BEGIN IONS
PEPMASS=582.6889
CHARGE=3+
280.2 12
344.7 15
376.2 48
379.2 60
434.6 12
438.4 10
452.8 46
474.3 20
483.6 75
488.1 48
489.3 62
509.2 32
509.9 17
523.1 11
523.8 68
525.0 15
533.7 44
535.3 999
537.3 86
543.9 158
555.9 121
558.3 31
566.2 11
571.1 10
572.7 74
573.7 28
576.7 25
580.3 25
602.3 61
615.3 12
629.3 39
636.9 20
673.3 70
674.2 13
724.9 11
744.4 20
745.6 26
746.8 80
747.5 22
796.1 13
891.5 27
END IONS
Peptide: [TMT6plex]-K[TMT6plex]TS[Phospho]FAALLK[TMT6plex] [95%] / [TMT6plex]-K[TMT6plex]T[Phospho]SFAALLK[TMT6plex] [5%]
Modifications: a TMT 6/10/11-plex tag on the N-terminus, a TMT 6/10/11-plex tag on K1, phosphorylation on S3 and a TMT 6/10/11-plex tag on K9
Mass error: -0.7 ppm
Matched intensity: 27%
Protein match: Ankyrin repeat domain-containing protein SOWAHB (SOWAHB, A6NEL2)
Residues: 759-767
Order not fixed by the main ion series: K1-S3, F4-A5
What each peak is, taking the likeliest candidate:
| m/z | ion |
|---|---|
| 376.2 | y1 |
| 379.2 | b3-H3PO4++ |
| 452.8 | b4-H3PO4++ |
| 488.1 | b5-H3PO4++ |
| 489.3 | y2 |
| 523.8 | b6-H3PO4++ |
| 537.3 | b5++ |
| 572.7 | b6++ |
| 602.3 | y3 |
| 629.3 | b7++ |
| 673.3 | y4 |
| 674.2 | y4 iso1 |
| 891.5 | y6 |

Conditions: Derived from Homo sapiens. The study asks how the liver proteome and phosphoproteome change when chronic hepatitis C is treated with direct-acting antivirals. Paired liver biopsies from 8 patients, taken before and immediately after treatment, were TMT-labelled and analysed for global proteins and phosphopeptides. The sample: material: liver biopsy; clinical group: chronic hepatitis C virus infection; treatment: before and after direct-acting antiviral therapy mixed in TMT plex. Instrument used: Orbitrap Fusion. Low-resolution MS/MS; allow 0.5 m/z on fragment masses.